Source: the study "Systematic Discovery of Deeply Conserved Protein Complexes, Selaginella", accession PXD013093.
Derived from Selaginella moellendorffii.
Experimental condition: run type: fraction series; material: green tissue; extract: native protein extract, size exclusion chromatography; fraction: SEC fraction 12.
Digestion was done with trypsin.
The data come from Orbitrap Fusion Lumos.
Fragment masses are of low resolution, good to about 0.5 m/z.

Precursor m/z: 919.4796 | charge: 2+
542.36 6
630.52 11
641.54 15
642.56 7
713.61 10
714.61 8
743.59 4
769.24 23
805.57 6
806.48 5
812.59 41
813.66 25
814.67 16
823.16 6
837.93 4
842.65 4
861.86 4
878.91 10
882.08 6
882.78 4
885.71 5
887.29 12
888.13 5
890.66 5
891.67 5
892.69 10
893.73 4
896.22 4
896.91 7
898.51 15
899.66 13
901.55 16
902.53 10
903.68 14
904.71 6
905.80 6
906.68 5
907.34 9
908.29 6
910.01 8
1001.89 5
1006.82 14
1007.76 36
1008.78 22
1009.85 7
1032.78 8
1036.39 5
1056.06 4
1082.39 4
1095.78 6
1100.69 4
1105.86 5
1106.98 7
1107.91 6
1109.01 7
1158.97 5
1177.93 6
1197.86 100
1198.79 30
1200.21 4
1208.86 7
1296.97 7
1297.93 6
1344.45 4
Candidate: EVELAVPVEELPQSGNK
How sure: highly likely, 90%
Modified residues: none; Molecular formula: C80H132N20O29; Precursor mass error: -1.2 ppm; Backbone bonds with an ion: 5 of 16; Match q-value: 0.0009; Residues the ladder does not order: E1-A5, V8-E10, P12-K17
Fragment ions:
630.52: y6
743.59: y7
1100.69: y10
1197.86: y11
1296.97: y12
542.36: b5
641.54: b6
1095.78: b10
1208.86: b11
642.56: b6 13C
1198.79: y11 13C
1297.93: y12 13C